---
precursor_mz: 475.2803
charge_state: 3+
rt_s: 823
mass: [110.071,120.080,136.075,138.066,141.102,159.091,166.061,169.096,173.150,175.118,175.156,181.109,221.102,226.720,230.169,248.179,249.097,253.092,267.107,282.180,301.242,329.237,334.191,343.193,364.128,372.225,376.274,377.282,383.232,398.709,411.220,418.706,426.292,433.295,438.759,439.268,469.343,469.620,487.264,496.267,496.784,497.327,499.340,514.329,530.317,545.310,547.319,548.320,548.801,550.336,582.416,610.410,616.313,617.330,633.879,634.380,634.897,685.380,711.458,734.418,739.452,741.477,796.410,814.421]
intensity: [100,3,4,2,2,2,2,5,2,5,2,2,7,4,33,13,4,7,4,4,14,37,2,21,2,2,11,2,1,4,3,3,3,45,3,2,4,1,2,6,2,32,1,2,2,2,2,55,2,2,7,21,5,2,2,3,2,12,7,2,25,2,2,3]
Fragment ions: 376.274 -> y1; 433.295 -> y2; 548.320 -> y3; 685.380 -> y4; 343.193 -> y4 2+; 814.421 -> y5; 329.237 -> b1; 426.292 -> b2; 497.327 -> b3; 610.410 -> b4; 739.452 -> b5; 438.759 -> b6 2+; 496.267 -> b7 2+; 530.317 -> y3-H2O; 796.410 -> y5-H2O; 398.709 -> y5-H2O 2+; 487.264 -> b7-H2O 2+; 301.242 -> a1; 582.416 -> a4; 711.458 -> a5; 141.102 -> PA-CO internal; 169.096 -> PA internal; 249.097 -> EH-H2O internal; 253.092 -> HN(deam) internal; 267.107 -> EH internal; 282.180 -> PAL internal; 411.220 -> PALE internal; 110.071 -> immonium H; 230.169 -> cleaved tag; 377.282 -> y1 isotope; 439.268 -> b6 2+ isotope
Possible identities:
- (tmt)-VPALEHN(deam)GK(tmt) (0.99)
Precursor mass error: -3.2 ppm
Bond coverage: 8 of 8
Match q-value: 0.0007
Precursor neutral mass: 1422.819 Da
Order not fixed by the main ion series: none

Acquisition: Species: Arabidopsis thaliana. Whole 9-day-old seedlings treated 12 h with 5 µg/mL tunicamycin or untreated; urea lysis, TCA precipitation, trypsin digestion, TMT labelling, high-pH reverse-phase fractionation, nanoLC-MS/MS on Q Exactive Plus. Conditions of this sample: material: whole seedlings. Protease: trypsin. Fragmentation used: HCD.